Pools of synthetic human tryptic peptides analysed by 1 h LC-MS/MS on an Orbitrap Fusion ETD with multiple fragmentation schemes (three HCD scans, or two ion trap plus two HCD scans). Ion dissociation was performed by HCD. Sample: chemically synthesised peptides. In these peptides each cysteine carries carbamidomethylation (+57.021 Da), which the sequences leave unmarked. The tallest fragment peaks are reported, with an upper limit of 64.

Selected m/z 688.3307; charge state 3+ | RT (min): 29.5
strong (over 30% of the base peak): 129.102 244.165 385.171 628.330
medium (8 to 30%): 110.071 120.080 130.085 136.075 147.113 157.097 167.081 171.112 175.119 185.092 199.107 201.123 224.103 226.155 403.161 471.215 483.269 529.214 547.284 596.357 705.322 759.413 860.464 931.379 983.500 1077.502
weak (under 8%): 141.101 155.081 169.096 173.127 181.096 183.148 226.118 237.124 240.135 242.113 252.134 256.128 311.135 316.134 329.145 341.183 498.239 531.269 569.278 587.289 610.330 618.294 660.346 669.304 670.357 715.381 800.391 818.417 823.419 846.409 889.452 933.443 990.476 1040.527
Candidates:
1. SSKPSMSLAPSGSSMPTADPK	99%
Mods: none
Monoisotopic mass: 2061.9711 Da
Error: -0.4 ppm
Explained intensity: 54%
Labelled peaks:
- 147.113: y1
- 244.165: y2
- 531.269: y5
- 628.330: y6
- 846.409: y8
- 933.443: y9
- 1077.502: y11
- 618.294: b6
- 705.322: b7
- 818.417: b8
- 889.452: b9
- 129.102: y1-H2O
- 130.085: y1-NH3
- 226.155: y2-H2O
- 341.183: y3-H2O
- 610.330: y6-H2O
- 800.391: b8-H2O
- 224.103: int PSG-H2O
- 242.113: int PSG
- 256.128: int APS
- 316.134: int PSM
- 329.145: int PSGS
- 385.171: int PTAD
- 587.289: int PSMSLA